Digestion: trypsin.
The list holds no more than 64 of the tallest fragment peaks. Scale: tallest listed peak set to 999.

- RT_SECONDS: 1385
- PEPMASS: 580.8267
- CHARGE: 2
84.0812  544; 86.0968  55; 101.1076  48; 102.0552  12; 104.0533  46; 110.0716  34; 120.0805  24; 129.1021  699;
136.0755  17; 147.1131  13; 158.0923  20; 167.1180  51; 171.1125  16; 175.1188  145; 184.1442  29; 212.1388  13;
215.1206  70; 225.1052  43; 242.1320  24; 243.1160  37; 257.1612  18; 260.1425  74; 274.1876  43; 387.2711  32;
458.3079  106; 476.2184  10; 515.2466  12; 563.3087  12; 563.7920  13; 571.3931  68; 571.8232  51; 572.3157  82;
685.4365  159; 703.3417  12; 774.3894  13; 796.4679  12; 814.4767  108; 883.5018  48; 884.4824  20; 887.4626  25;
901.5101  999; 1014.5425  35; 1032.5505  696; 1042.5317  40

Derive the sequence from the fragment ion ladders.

Precursor: m/z 580.8267; charge: 2+; neutral mass: 1159.639 Da.

Beginning at water plus a proton (19.018), read the y ions from the C-terminus:
y1 175.1188: +156.1010 = R
y2 274.1876: +99.0688 = V
y3 387.2711: +113.0835 = L/I
y4 458.3079: +71.0368 = A
y5 571.3931: +113.0852 = L/I
y6 685.4365: +114.0434 = N
y7 814.4767: +129.0402 = E
y8 901.5101: +87.0334 = S
y9 1032.5505: +131.0404 = M
Whole peptide (MH+) minus the last y ion: 128.10 = K

Beginning at a proton (1.007), read the b ions from the N-terminus:
b2 260.1425: +259.1352 = tentatively K + M, order unknown
b4 476.2184: +216.0759 = tentatively D + T, or E + S, order unknown
b6 703.3417: +227.1233 = tentatively A + R, or L/I + N, or Q + V, order unknown
b8 887.4626: +184.1209 = tentatively A + L/I, order unknown
What remains between the final b ion and the whole peptide (MH+, less water)? 255.17 = tentatively R + V, order unknown

The peptide matched here is KMSENLAIVR; its mass is calculated as 1159.638 Da. Telling L from I takes more than these masses.

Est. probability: 0.99
Fragment ions: y1 +R 175.1188; y2 +V 274.1876; y3 +I 387.2711; y4 +A 458.3079; y5 +L 571.3931; y6 +N 685.4365; y7 +E 814.4767; y8 +S 901.5101; y9 +M 1032.5505; b2 +KM 260.1425; b4 +SE 476.2184; b6 +NL 703.3417; b8 +AI 887.4626; y1-NH3 158.0923; y2-NH3 257.1612; y7-H2O 796.4679; y8-H2O 883.5018; y8-NH3 884.4824; y9-H2O 1014.5425; b2-H2O 242.1320; b2-NH3 243.1160; a1 101.1076; precursor-H2O²⁺ 571.8232; precursor-NH3²⁺ 572.3157; immonium K-NH3 84.0812; immonium L/I 86.0968; immonium E 102.0552; immonium M 104.0533